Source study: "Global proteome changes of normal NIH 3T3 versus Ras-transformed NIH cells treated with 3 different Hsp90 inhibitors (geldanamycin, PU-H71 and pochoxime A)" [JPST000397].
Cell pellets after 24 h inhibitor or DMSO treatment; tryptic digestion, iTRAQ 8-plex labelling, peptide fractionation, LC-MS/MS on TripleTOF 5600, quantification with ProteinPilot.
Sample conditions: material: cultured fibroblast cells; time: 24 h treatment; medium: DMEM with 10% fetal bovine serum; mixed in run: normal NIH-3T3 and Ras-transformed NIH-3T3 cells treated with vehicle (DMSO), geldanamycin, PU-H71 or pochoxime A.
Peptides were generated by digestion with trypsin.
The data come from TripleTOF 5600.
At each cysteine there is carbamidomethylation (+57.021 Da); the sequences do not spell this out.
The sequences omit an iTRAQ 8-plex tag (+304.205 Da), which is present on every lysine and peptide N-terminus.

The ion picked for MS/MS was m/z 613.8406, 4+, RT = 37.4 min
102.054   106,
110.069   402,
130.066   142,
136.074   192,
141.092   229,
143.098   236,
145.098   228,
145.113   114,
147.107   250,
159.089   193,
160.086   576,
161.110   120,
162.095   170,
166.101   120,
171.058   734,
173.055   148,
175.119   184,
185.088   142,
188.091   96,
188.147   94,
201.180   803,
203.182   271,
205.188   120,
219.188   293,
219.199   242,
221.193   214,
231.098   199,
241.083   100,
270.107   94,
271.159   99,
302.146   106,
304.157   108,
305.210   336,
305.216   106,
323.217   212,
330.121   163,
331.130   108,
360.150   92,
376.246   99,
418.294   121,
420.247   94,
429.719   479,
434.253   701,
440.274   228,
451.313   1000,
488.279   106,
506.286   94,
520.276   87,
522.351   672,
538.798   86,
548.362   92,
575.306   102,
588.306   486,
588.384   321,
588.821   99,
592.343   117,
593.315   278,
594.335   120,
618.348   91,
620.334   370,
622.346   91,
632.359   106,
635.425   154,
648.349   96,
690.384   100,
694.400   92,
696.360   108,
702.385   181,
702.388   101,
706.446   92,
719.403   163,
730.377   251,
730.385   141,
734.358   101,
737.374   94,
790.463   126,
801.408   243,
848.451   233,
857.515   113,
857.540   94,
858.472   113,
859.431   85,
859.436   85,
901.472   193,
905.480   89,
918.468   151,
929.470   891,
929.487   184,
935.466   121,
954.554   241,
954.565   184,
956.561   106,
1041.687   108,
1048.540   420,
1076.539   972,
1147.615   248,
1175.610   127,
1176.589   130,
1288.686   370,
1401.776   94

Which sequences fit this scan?
1. NSSHAGAFVIVTEEAIAK - high

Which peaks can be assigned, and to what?
102.054 -> Imm-E, 110.069 -> Imm-H, 305.210 -> tag ion, 429.719 -> b6^2, 451.313 -> y1, 488.279 -> b2-H2O, 506.286 -> b2, 522.351 -> y2, 575.306 -> b3-H2O, 588.306 -> b9^2, 593.315 -> b3, 702.385 -> a4, 730.377 -> b4, 801.408 -> b5, 901.472 -> a7, 929.470 -> b7, 1048.540 -> a8, 1076.539 -> b8, 1147.615 -> a9, 1175.610 -> b9, 1288.686 -> b10

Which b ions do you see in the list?
b2, b3, b4, b5, b6, b7, b8, b9 and b10.

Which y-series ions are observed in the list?
y1 and y2.

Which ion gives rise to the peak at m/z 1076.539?
The ion at m/z 1076.539 is b8, corresponding to the first 8 residues (NSSHAGAF), charge 1+.